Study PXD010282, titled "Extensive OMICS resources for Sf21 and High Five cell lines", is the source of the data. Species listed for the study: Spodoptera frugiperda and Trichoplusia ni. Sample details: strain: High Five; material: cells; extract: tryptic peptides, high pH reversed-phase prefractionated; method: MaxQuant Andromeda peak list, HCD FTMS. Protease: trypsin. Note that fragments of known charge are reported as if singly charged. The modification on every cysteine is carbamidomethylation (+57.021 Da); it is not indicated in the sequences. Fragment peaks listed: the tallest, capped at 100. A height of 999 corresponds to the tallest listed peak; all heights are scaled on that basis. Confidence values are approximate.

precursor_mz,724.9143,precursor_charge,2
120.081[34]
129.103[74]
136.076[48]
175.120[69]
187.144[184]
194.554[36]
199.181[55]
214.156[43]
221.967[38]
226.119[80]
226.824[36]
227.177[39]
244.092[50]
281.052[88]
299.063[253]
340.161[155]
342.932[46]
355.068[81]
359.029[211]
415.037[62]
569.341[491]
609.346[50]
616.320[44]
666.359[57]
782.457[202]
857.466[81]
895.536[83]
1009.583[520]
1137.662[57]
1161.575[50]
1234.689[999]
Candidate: TLPQNLNVPSPIR
Confidence: almost certain, 99%
Chemical formula: C64H109N19O19 | Theoretical neutral mass: 1447.8147 Da | Precursor mass error: -0.5 ppm | Explained intensity: 67% | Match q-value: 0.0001 | Observed mass: 1447.814 Da | Residues whose order the peaks leave open: T1-L2, P3-Q4, N7-V8, P9-I12
Peak labels:
| m/z | ion |
|---|---|
| 175.120 | y(1)+ |
| 187.144 | a(2)+ |
| 226.119 | int PQ |
| 340.161 | int PQN |
| 569.341 | y(5)+ |
| 609.346 | y(11)-NH3++ |
| 666.359 | int PQNLNV |
| 782.457 | y(7)+ |
| 895.536 | y(8)+ |
| 1009.583 | y(9)+ |
| 1234.689 | y(11)+ |